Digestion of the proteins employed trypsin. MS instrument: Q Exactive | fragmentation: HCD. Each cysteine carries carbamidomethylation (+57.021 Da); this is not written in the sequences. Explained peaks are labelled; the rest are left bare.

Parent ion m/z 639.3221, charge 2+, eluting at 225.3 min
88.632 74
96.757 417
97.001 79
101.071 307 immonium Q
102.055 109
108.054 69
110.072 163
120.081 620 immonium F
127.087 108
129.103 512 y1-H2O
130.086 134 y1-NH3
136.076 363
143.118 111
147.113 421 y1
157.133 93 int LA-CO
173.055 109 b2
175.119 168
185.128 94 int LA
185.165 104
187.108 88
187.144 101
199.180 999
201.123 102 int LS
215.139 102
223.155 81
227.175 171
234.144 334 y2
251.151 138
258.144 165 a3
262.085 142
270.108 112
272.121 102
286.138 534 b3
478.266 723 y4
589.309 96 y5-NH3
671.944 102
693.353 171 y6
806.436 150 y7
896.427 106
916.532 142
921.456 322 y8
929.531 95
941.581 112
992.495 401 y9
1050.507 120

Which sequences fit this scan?
1. DGLADLSQPFSK | 99%

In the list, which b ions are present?
b2 and b3.

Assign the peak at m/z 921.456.
m/z 921.456 = y8; the last 8 residues (DLSQPFSK), charge 1+.

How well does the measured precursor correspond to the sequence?
m/z (calc) = 639.3222; error = -0.2 ppm.